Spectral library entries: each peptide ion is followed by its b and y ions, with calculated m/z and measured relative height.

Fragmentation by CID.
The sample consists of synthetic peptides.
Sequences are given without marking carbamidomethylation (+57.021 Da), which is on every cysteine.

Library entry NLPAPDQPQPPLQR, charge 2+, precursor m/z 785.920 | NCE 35
228.134 1 b2+
303.178 1 y2+
325.187 1 b3+
396.224 2 b4+
416.262 1 y3+
418.243 1 y7++
482.272 1 y8++
493.277 1 b5+
513.314 1 y4+
588.312 8 y10++
608.304 1 b6+
610.367 14 y5+
623.831 1 y11++
672.357 100 y12++
728.899 2 y13++
736.362 2 b7+
738.426 1 y6+
833.415 1 b8+
835.478 7 y7+
961.474 7 b9+
963.537 3 y8+
1058.526 1 b10+
1078.564 1 y9+
1155.579 1 b11+
1175.617 13 y10+
1246.654 1 y11+
1268.663 1 b12+
1343.707 5 y12+
1396.722 1 b13+

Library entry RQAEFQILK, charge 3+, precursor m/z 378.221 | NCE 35
143.087 18 b2++
147.113 95 y1+
178.606 2 b3++
187.144 100 y3++
243.127 42 b4++
251.173 14 y4++
260.197 48 y2+
285.167 19 b2+
316.661 20 b5++
324.708 35 y5++
356.204 78 b3+
373.281 34 y3+
389.229 7 y6++
424.747 7 y7++
437.233 40 b7++
485.247 54 b4+
488.777 9 y8++
493.775 71 b8++
501.340 54 y4+
632.315 9 b5+
648.408 50 y5+
760.374 3 b6+
777.451 2 y6+
848.488 1 y7+
873.458 5 b7+

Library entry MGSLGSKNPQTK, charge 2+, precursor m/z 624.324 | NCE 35
189.069 2 b2+
248.160 14 y2+
276.101 22 b3+
331.171 1 b7++
358.208 3 y6++
376.219 4 y3+
388.192 2 b8++
389.185 4 b4+
430.235 9 y8++
436.718 1 b9++
446.207 6 b5+
473.272 62 y4+
486.777 40 y9++
500.748 4 b10++
530.293 48 y10++
533.239 7 b6+
551.271 9 b11++
558.804 42 y11++
587.315 49 y5+
661.334 19 b7+
715.410 24 y6+
775.377 30 b8+
802.442 34 y7+
859.463 100 y8+
872.429 2 b9+
972.547 15 y9+
1000.488 27 b10+
1059.579 6 y10+
1101.536 18 b11+
1116.601 4 y11+

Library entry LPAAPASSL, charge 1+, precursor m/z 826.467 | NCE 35
282.181 1 b3+
306.166 3 y3+
353.218 5 b4+
377.203 1 y4+
450.271 2 b5+
474.256 100 y5+
521.308 12 b6+
545.293 24 y6+
608.340 10 b7+
616.330 2 y7+
695.372 10 b8+
713.383 14 y8+

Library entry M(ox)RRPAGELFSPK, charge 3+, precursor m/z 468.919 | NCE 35
147.113 6 y1+
239.637 1 y4++
244.166 29 y2+
279.152 1 b4++
296.179 2 y5++
304.144 2 b2+
331.198 9 y3+
343.182 3 b6++
360.700 3 y6++
389.211 3 y7++
407.703 29 b7++
424.729 8 y8++
460.245 45 b3+
464.245 5 b8++
473.256 2 y9++
478.266 3 y4+
537.779 33 b9++
551.306 4 y10++
557.298 1 b4+
581.295 100 b10++
591.350 12 y5+
628.335 1 b5+
629.357 8 y11++
629.822 15 b11++
720.393 1 y6+
777.414 3 y7+
848.451 1 y8+
927.483 1 b8+
945.504 4 y9+

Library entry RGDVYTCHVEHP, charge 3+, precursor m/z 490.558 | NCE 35
165.082 1 b3++
241.124 1 y4++
253.130 1 y2+
309.653 4 y5++
329.157 4 b3+
382.172 2 y3+
389.669 4 y6++
426.687 3 b7++
428.225 3 b4+
440.193 4 y7++
481.241 100 y4+
495.217 2 b8++
544.751 1 b9++
571.258 8 y9++
591.289 3 b5+
609.272 11 b10++
618.299 1 y5+
628.772 1 y10++
657.283 4 y11++
677.802 31 b11++
692.336 2 b6+
778.330 2 y6+
852.367 1 b7+
879.378 1 y7+
989.426 2 b8+
1088.494 1 b9+
1141.510 1 y9+
1217.537 1 b10+

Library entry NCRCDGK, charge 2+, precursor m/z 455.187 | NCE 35
147.113 2 y1+
204.134 52 y2+
240.100 1 y4++
275.081 2 b2+
296.110 1 b4++
318.150 1 y5++
319.161 2 y3+
353.623 1 b5++
398.165 8 y6++
431.182 3 b3+
479.192 2 y4+
591.213 2 b4+
635.293 4 y5+
706.240 100 b5+
763.261 11 b6+
795.324 1 y6+

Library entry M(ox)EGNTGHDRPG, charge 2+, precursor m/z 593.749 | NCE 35
173.092 7 y2+
277.085 31 b2+
329.193 59 y3+
334.107 10 b3+
370.178 7 y7++
429.656 4 b8++
444.220 69 y4+
448.150 14 b4+
455.710 71 y9++
507.707 100 b9++
520.231 14 y10++
549.197 86 b5+
638.300 93 y6+
739.348 75 y7+
743.278 39 b7+
853.391 28 y8+
858.305 39 b8+
910.413 83 y9+
1014.406 51 b9+
1039.455 4 y10+

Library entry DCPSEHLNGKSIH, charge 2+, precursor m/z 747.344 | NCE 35
269.161 2 y2+
276.065 3 b2+
328.180 1 y6++
356.193 6 y3+
363.629 1 b6++
373.118 1 b3+
384.722 1 y7++
420.171 1 b7++
453.251 1 y8++
460.150 1 b4+
477.193 1 b8++
484.288 1 y4+
517.773 1 y9++
541.309 7 y5+
561.289 3 y10++
569.751 1 b10++
589.192 2 b5+
609.815 52 y11++
613.267 2 b11++
655.352 11 y6+
669.809 6 b12++
689.830 100 y12++
726.251 10 b6+
768.436 7 y7+
839.335 7 b7+
905.495 12 y8+
953.378 6 b8+
1010.400 2 b9+
1034.538 3 y9+
1121.570 3 y10+
1138.495 8 b10+
1218.623 9 y11+
1225.527 1 b11+
1338.611 21 b12+

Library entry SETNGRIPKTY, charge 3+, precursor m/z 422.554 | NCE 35
182.081 1 y1+
217.082 11 b2+
254.642 1 y4++
283.129 2 y2+
311.184 1 y5++
318.130 1 b3+
323.151 1 b6++
379.693 1 b7++
389.235 1 y6++
417.745 1 y7++
428.220 1 b8++
432.173 1 b4+
474.767 4 y8++
489.194 1 b5+
492.267 1 b9++
508.277 4 y4+
525.291 100 y9++
542.791 4 b10++
589.812 4 y10++
621.361 1 y5+
645.295 1 b6+
758.379 1 b7+
834.483 1 y7+
855.432 1 b8+
948.526 1 y8+